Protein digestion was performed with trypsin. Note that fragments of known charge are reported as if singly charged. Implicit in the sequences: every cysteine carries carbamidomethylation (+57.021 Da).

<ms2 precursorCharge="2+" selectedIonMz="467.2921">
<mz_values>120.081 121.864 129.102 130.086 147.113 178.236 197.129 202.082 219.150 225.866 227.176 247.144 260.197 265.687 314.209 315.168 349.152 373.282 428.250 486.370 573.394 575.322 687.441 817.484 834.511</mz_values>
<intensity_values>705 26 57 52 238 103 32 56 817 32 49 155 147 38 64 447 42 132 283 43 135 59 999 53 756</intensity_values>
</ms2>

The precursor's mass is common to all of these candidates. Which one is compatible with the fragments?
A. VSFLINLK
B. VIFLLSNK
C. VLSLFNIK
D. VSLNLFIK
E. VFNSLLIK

E, that is, VFNSLLIK. Matching the b and y ions to the spectrum gives 3 for A, 2 for B, 3 for C, 3 for D and 8 for E.

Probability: 99%
Fragment assignments:
147.113,y_1 +K
260.197,y_2 +I
373.282,y_3 +L
486.370,y_4 +L
573.394,y_5 +S
687.441,y_6 +N
834.511,y_7 +F
247.144,b_2 +VF
129.102,y_1-H2O
130.086,y_1-NH3
817.484,y_7-NH3
219.150,a_2
202.082,int NS
227.176,int LL
314.209,int SLL
315.168,int NSL
349.152,int FNS
428.250,int NSLL
120.081,imm. F